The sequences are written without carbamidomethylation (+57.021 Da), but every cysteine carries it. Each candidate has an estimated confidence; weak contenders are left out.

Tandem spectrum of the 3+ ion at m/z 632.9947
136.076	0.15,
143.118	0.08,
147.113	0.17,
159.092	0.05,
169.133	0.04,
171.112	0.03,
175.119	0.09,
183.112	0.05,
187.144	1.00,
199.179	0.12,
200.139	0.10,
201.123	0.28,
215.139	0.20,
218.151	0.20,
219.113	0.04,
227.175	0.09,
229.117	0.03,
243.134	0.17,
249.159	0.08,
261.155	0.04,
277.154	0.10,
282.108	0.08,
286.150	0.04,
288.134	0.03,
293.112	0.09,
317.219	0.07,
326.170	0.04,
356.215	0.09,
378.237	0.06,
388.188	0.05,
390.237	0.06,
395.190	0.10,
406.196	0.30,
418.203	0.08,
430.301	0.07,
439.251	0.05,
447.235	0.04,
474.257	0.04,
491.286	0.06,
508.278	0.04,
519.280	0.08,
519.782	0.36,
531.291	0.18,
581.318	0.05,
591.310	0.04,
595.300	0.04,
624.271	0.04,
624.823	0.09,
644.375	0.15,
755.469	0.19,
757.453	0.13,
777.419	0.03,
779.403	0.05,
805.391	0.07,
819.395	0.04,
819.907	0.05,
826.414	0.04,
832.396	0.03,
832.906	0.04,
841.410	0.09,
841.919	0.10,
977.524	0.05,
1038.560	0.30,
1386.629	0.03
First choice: IMFPMIATVNEFREAK, probability 0.90
Elemental formula: C86H137N21O23S2
Calculated monoisotopic mass: 1895.9638 Da
Matched intensity: 13%
Source protein: Phosphoenolpyruvate-protein phosphotransferase (BATR1942_04720, A0ABM5LVL8)
Precursor neutral mass: 1895.962 Da
Order taken from the database: M2-V9, E11-E14
Ion assignments: 147.11 -> y1; 218.15 -> y2; 779.40 -> y6; 447.24 -> y7²⁺; 595.30 -> y15³⁺; 200.14 -> y2-H2O; 201.12 -> y2-NH3

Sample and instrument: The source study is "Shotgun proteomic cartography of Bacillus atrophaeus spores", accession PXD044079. Sample species: Bacillus atrophaeus ATCC 9372. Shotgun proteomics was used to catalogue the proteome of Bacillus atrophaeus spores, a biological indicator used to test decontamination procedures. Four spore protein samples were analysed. Conditions of this sample: strain: ATCC 9372; material: spores; extract: SDS-PAGE single band, trypsin digest. The protein sample was treated with trypsin for digestion. Data were collected on Q Exactive HF.